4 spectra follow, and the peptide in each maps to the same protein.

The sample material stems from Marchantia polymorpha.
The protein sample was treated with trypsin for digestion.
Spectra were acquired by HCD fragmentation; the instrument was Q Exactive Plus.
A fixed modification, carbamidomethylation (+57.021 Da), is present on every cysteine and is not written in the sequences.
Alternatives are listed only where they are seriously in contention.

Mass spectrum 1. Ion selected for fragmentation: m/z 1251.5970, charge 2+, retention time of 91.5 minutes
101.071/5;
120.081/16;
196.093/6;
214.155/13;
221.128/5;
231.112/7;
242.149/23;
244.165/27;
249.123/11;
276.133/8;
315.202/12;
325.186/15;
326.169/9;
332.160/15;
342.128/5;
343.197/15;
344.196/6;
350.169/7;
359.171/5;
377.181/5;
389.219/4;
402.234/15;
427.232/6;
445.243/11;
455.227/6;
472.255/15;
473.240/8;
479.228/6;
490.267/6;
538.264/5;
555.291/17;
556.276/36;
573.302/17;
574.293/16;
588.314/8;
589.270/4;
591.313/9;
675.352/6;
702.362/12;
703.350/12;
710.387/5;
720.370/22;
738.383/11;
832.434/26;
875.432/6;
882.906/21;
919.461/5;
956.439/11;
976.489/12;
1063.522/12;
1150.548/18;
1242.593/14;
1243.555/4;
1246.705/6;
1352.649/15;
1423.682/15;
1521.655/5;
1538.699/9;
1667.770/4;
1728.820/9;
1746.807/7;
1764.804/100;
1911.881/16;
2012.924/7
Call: QLTFTFPEDATTSSGSPFWSAPK
Estimated confidence: firm
Fragment assignments:
  1764.804 y17
  244.165 y2
  832.434 y7
  242.149 b2
  720.370 b6-H2O
  882.906 y17^2
  1150.548 b10
  573.302 b5-H2O
  574.293 b5-NH3
  1911.881 y18
  120.081 immonium F
  1352.649 b12
  332.160 internal SPF
  343.197 b3
  402.234 y4
  472.255 b4-H2O
  1423.682 y14
  325.186 b3-H2O
  1242.593 prec-H2O^2
  214.155 a2
  1063.522 y10
  976.489 y9
  315.202 y3
  956.439 y18^2
  738.383 b6
  249.123 internal TF
  326.169 b3-NH3
  1538.699 y15
  591.313 b5
  588.314 y5
  473.240 b4-NH3
  231.112 internal TF-H2O
  2012.924 y19
  350.169 internal TFT
  1746.807 y17-H2O
  490.267 b4
  342.128 internal PED
  221.128 internal TF-CO
  919.461 y8
  101.071 a1
  710.387 a6
  1667.770 y16

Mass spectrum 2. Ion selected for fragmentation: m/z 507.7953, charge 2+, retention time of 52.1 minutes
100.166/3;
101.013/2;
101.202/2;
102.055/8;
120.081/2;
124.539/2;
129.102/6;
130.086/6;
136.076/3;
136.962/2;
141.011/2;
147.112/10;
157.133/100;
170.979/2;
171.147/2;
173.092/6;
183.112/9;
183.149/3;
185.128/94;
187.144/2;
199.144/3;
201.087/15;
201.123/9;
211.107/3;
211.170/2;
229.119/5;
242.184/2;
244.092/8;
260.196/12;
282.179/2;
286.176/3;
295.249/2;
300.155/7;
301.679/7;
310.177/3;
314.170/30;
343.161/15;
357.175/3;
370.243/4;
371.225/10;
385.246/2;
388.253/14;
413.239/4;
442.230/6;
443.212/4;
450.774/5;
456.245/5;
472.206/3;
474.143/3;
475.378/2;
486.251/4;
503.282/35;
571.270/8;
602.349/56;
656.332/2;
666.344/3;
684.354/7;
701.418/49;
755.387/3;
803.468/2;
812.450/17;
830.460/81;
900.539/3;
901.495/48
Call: LAEVVDQIK
Estimated confidence: firm
Fragment assignments:
  157.133 a2
  185.128 b2
  830.460 y7
  602.349 y5
  701.418 y6
  901.495 y8
  503.282 y4
  314.170 b3
  812.450 y7-H2O
  343.161 internal VDQ
  201.087 internal AE
  388.253 y3
  260.196 y2
  371.225 y3-NH3
  147.112 y1
  201.123 internal EV-CO
  244.092 internal DQ
  102.055 immonium E
  301.679 y5^2
  300.155 internal AEV
  442.230 internal VVDQ
  129.102 y1-H2O
  173.092 internal AE-CO
  130.086 y1-NH3
  456.245 internal VDQI
  229.119 internal EV
  413.239 b4
  370.243 y3-H2O
  443.212 internal EVVD
  486.251 y4-NH3
  286.176 a3
  199.144 internal VV
  357.175 internal DQI
  755.387 b7
  211.107 internal EV-H2O
  171.147 internal VV-CO
  242.184 y2-H2O
  385.246 a4

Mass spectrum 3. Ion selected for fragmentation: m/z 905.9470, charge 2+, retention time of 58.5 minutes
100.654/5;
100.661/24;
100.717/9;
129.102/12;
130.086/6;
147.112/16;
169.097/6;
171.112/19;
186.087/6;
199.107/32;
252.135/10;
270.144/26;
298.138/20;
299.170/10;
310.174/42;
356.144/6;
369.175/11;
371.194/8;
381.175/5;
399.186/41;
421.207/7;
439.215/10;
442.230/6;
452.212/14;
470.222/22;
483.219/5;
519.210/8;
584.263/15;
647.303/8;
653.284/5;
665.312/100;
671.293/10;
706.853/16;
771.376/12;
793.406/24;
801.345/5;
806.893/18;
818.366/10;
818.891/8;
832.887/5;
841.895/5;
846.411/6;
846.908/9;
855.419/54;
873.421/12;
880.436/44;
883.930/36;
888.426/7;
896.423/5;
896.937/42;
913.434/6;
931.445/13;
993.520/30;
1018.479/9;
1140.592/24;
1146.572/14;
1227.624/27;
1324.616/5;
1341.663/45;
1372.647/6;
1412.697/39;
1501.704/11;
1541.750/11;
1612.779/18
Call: TPAEANSFLSKPEEYK
Estimated confidence: firm
Fragment assignments:
  665.312 y5
  855.419 y15^2
  1341.663 y11
  880.436 y7
  310.174 y2
  896.937 prec-H2O^2
  399.186 b4
  1412.697 y12
  199.107 b2
  993.520 y8
  1227.624 y10
  270.144 b3
  793.406 y6
  1140.592 y9
  470.222 b5
  298.138 internal PAE
  171.112 a2
  806.893 y14^2
  1612.779 y14
  147.112 y1
  706.853 y12^2
  584.263 b6
  452.212 b5-H2O
  1146.572 b11
  931.445 b9
  771.376 y13^2
  129.102 y1-H2O
  1501.704 b14
  369.175 internal PAEA
  1541.750 y13
  671.293 b7
  818.366 b8
  439.215 y3
  252.135 b3-H2O
  846.908 y15-NH3^2
  1018.479 b10
  371.194 a4
  519.210 internal PEEY
  647.303 y5-H2O
  421.207 y3-H2O
  913.434 b9-H2O
  356.144 internal PEE
  442.230 a5
  186.087 internal AN
  169.097 internal PA
  846.411 y15-H2O^2
  130.086 y1-NH3
  832.887 b15^2
  381.175 b4-H2O
  653.284 b7-H2O
  483.219 internal PAEAN
  801.345 b8-NH3

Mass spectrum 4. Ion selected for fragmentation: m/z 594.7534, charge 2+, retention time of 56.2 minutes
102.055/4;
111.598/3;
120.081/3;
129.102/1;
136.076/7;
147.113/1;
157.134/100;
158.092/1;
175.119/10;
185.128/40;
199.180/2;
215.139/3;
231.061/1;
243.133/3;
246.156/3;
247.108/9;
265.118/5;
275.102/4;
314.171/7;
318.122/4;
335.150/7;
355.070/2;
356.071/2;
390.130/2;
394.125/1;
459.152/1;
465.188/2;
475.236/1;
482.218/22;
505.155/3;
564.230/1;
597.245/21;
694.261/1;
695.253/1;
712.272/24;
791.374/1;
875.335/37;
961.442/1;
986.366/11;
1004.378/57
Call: AIEYDDFCR
Estimated confidence: firm
Fragment assignments:
  157.134 a2
  1004.378 y7
  185.128 b2
  875.335 y6
  712.272 y5
  482.218 y3
  597.245 y4
  986.366 y7-H2O
  175.119 y1
  136.076 immonium Y
  335.150 y2
  314.171 b3
  318.122 y2-NH3
  102.055 immonium E
  215.139 internal IE-CO
  120.081 immonium F
  243.133 internal IE
  465.188 y3-NH3
  158.092 y1-NH3
  694.261 y5-H2O
  231.061 internal DD
  394.125 internal YDD

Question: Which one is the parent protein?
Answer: E1 ubiquitin-activating enzyme (AXG93_421s1070, A0A176VKI0).

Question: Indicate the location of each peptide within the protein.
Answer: AIEYDDFCR (171-179), TPAEANSFLSKPEEYK (659-674), QLTFTFPEDATTSSGSPFWSAPK (725-747), LAEVVDQIK (791-799).

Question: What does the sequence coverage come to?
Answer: Covered residues: 57/1055 (5%).